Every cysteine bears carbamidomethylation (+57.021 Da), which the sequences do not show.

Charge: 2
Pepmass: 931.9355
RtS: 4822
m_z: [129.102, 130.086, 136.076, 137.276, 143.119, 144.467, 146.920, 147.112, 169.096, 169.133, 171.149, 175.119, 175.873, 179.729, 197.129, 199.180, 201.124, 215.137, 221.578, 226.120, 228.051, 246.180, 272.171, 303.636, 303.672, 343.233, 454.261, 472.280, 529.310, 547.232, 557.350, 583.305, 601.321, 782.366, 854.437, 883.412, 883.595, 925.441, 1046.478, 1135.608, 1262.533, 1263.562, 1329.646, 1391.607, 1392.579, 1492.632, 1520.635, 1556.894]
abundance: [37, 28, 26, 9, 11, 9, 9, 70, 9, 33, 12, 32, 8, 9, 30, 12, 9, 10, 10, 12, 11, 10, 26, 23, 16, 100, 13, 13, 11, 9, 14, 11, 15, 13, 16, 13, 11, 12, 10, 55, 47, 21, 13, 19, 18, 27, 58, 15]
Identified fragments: none made
Peptide: no reliable match
Observed mass: 1861.856 Da

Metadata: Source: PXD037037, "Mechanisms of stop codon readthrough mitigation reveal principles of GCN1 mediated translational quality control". The study's record names Caenorhabditis elegans and Homo sapiens. Proteins were proteolysed with trypsin. Run on Q Exactive HF, fragmented with HCD.